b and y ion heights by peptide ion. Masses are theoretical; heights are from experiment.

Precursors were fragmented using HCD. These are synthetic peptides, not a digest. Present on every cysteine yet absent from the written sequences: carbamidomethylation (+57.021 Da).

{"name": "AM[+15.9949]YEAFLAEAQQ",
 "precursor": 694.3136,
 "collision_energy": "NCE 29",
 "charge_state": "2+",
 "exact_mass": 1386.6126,
 "ms2": {"147.076": [999, "y1"],"219.080": [160, "b2"],"275.135": [250, "y2"],"346.172": [180, "y3"],"382.143": [80, "b3"],"475.215": [110, "y4"],"511.186": [140, "b4"],"546.252": [160, "y5"],"582.223": [150, "b5"],"659.336": [100, "y6"],"729.291": [270, "b6"],"806.404": [50, "y7"],"842.375": [220, "b7"],"913.412": [170, "b8"],"1042.455": [100, "b9"],"1113.492": [40, "b10"]}}

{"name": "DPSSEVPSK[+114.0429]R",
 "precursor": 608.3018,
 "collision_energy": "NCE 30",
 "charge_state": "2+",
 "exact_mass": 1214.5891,
 "ms2": {"175.119": [20, "y1"],"213.087": [100, "b2"],"300.119": [110, "b3"],"387.151": [40, "b4"],"502.262": [20, "y8^2+"],"504.289": [30, "y3"],"516.194": [190, "b5"],"550.788": [150, "y9^2+"],"601.342": [999, "y4"],"615.262": [210, "b6"],"700.410": [280, "y5"],"829.453": [180, "y6"],"916.485": [220, "y7"],"1003.517": [170, "y8"]}}

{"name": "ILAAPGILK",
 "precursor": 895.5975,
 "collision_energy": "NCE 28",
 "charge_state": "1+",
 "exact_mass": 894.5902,
 "ms2": {"227.175": [30, "b2"],"260.197": [50, "y2"],"298.213": [100, "b3"],"369.250": [70, "b4"],"373.281": [20, "y3"],"430.302": [30, "y4"],"523.324": [100, "b6"],"527.355": [999, "y5"],"598.392": [170, "y6"],"636.408": [180, "b7"],"669.429": [120, "y7"],"749.492": [70, "b8"],"782.513": [20, "y8"]}}

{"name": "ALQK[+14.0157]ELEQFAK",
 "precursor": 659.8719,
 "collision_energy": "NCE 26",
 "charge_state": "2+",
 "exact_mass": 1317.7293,
 "ms2": {"147.113": [639, "y1"],"185.128": [150, "b2"],"218.150": [629, "y2"],"313.187": [60, "b3"],"365.218": [330, "y3"],"413.737": [60, "b7^2+"],"477.766": [539, "b8^2+"],"493.277": [470, "y4"],"503.782": [140, "y8^2+"],"551.301": [420, "b9^2+"],"567.811": [689, "y9^2+"],"584.340": [250, "b5"],"586.819": [170, "b10^2+"],"622.320": [160, "y5"],"624.353": [260, "y10^2+"],"697.424": [280, "b6"],"735.404": [170, "y6"],"826.467": [849, "b7"],"864.446": [340, "y7"],"954.525": [999, "b8"],"1006.557": [310, "y8"],"1101.594": [549, "b9"],"1134.615": [140, "y9"],"1172.631": [689, "b10"]}}

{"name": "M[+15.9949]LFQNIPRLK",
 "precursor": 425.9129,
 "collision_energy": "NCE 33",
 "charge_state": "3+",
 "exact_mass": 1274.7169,
 "ms2": {"147.113": [20, "y1"],"257.179": [50, "y4^2+"],"260.197": [10, "y2"],"261.127": [80, "b2"],"408.195": [70, "b3"],"416.298": [30, "y3"],"434.772": [20, "y7^2+"],"508.306": [40, "y8^2+"],"513.351": [999, "y4"],"536.254": [40, "b4"],"626.435": [60, "y5"],"650.297": [30, "b5"],"740.478": [160, "y6"],"868.536": [30, "y7"]}}

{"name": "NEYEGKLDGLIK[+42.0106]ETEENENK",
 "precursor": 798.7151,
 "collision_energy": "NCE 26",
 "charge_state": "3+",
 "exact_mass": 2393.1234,
 "ms2": {"147.113": [80, "y1"],"244.093": [599, "b2"],"261.156": [220, "y2"],"390.198": [50, "y3"],"407.156": [300, "b3"],"503.727": [30, "b9^2+"],"504.241": [230, "y4"],"536.199": [100, "b4"],"560.269": [60, "b10^2+"],"581.765": [360, "y9^2+"],"616.812": [20, "b11^2+"],"633.284": [290, "y5"],"638.307": [180, "y10^2+"],"701.864": [80, "b12^2+"],"721.315": [20, "b6"],"762.326": [300, "y6"],"766.386": [20, "b13^2+"],"834.399": [60, "b7"],"863.374": [759, "y7"],"929.973": [270, "y16^2+"],"949.426": [100, "b8"],"992.417": [999, "y8"],"994.495": [230, "y17^2+"],"1006.448": [150, "b9"],"1076.026": [709, "y18^2+"],"1119.532": [500, "b10"],"1162.522": [859, "y9"],"1232.616": [360, "b11"],"1275.606": [160, "y10"],"1402.721": [50, "b12"],"1445.712": [60, "y12"],"1560.739": [20, "y13"]}}

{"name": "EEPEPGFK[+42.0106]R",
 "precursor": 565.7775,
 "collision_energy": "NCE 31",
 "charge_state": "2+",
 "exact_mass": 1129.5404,
 "ms2": {"175.119": [20, "y1"],"259.092": [60, "b2"],"323.687": [440, "y5^2+"],"345.224": [20, "y2"],"436.735": [190, "y7^2+"],"492.293": [20, "y3"],"549.314": [60, "y4"],"646.367": [999, "y5"],"775.410": [60, "y6"],"872.462": [260, "y7"]}}

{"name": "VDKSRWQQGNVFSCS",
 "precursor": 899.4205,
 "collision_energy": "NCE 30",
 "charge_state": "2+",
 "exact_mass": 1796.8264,
 "ms2": {"215.103": [70, "b2"],"266.081": [999, "y2"],"353.113": [410, "y3"],"500.181": [320, "y4"],"543.278": [100, "b9^2+"],"586.331": [230, "b5"],"599.249": [60, "y5"],"600.299": [519, "b10^2+"],"649.834": [440, "b11^2+"],"723.368": [280, "b12^2+"],"766.884": [190, "b13^2+"],"772.410": [100, "b6"],"792.373": [180, "y13^2+"],"846.899": [100, "b14^2+"],"898.372": [70, "y8"],"1028.527": [260, "b8"],"1085.549": [130, "b9"],"1199.592": [310, "b10"],"1298.660": [360, "b11"],"1445.728": [250, "b12"],"1455.643": [70, "y12"]}}

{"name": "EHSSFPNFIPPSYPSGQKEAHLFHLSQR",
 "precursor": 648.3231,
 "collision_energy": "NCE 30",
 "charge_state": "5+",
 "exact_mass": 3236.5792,
 "ms2": {"175.119": [38, "y1"],"267.109": [38, "b2"],"320.680": [26, "y5^2+"],"343.151": [26, "b6^2+"],"354.141": [13, "b3"],"390.210": [51, "y3"],"400.172": [51, "b7^2+"],"441.173": [13, "b4"],"450.756": [13, "y7^2+"],"473.706": [90, "b8^2+"],"503.294": [51, "y4"],"519.286": [38, "y8^2+"],"554.804": [64, "y9^2+"],"578.973": [51, "y15^3+"],"588.241": [141, "b5"],"619.325": [26, "y10^2+"],"633.327": [38, "y16^3+"],"640.353": [115, "y5"],"662.338": [26, "y17^3+"],"683.373": [38, "y11^2+"],"694.689": [192, "y18^3+"],"727.040": [999, "y19^3+"],"775.913": [13, "y13^2+"],"787.421": [166, "y6"],"799.337": [230, "b7"],"819.429": [26, "y14^2+"],"867.955": [230, "y15^2+"],"900.505": [51, "y7"],"946.405": [243, "b8"],"949.487": [38, "y16^2+"],"993.003": [64, "y17^2+"],"1037.564": [26, "y8"],"1041.529": [77, "y18^2+"],"1059.489": [38, "b9"],"1108.601": [26, "y9"]}}